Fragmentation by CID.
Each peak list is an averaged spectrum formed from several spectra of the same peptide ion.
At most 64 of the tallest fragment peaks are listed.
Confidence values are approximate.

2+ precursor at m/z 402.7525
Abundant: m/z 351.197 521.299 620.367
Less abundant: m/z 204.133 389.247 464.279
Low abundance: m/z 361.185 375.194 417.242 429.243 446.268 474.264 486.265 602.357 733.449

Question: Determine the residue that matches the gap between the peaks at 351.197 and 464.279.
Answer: Delta = 113.082; match: leucine or isoleucine (L/I) (residue mass 113.084).

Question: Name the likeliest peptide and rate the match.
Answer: AIVGLFGK - 0.99

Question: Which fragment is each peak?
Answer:
y2	204.13
y3	351.20
int GLFG	375.19
int VGLF	417.24
y4-18	446.27
y4	464.28
y5	521.30
y6	620.37
y7	733.45

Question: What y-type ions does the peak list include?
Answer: y2, y3, y4, y5, y6 and y7.

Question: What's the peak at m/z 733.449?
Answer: The annotation at m/z 733.449 is y7, which stands for the last 7 residues (IVGLFGK), charge 1+.